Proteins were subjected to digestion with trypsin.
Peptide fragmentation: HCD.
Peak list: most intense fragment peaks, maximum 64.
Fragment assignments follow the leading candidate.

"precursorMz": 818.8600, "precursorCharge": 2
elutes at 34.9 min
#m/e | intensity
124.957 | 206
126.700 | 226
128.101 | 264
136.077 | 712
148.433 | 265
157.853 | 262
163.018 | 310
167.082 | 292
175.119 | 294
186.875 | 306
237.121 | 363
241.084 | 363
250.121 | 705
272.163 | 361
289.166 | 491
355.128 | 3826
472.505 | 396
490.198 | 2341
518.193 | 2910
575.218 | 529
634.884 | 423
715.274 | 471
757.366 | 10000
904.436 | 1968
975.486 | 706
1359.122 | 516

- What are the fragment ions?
  175.119 y1, 289.166 y2, 757.366 y7, 904.436 y8, 241.084 b2, 355.128 b3, 518.193 b4, 575.218 b5, 715.274 b7-H2O, 490.198 a4, 136.077 Y immonium

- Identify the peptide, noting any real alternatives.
  1. (-17.03)-QENYGSAFPQGGENR (prob. 0.99)

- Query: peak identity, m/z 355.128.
  m/z 355.128 is labelled b3, which refers to the first 3 residues (QEN), charge 1+.

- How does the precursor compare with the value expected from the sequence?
  The calculated m/z is 818.8530, so the error is +8.6 ppm.